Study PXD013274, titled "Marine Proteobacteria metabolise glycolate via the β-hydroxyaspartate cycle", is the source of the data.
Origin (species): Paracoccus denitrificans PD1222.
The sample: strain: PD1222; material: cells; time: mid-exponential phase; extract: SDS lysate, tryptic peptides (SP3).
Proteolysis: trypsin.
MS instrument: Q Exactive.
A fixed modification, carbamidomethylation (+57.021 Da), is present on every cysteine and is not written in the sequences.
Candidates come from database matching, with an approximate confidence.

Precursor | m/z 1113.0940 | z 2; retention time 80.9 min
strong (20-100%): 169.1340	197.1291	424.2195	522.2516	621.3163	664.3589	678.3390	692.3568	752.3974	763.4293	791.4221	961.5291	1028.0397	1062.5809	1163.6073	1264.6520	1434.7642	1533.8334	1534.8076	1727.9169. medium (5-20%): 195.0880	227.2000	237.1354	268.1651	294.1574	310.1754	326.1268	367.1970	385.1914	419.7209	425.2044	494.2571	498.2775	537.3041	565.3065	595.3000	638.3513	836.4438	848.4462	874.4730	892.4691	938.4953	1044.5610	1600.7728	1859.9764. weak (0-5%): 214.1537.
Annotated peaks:
y2 310.18
y3 367.20
y4 424.22
y5 537.30
y6 638.35
y7 752.40
y9 938.50
y11 1163.61
y12 1264.65
y14 1434.76
y15 1533.83
y17 1727.92
y20^2 1028.04
b3 268.17
b5 498.28
b7 692.36
b8 791.42
b9 848.45
b10 961.53
b11 1062.58
y6-NH3 621.32
b11-H2O 1044.56
b17-NH3^2 836.44
b18-H2O^2 892.47
a7 664.36
a8 763.43
int(PV-CO) 169.13
int(GH) 195.09
int(PV) 197.13
int(HV) 237.14
int(GHV) 294.16
int(MGH) 326.13
int(PVMG) 385.19
int(PVMGH) 522.25
Candidates, best first: {"GIPVMGHVGLTPQSVNTLGGYK": "99%"}
Calculated mass: 2224.1674 Da
Precursor error: +2.7 ppm
Intensity explained: 89%
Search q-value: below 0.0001
Protein's organism: Paracoccus denitrificans
Observed mass: 2224.173 Da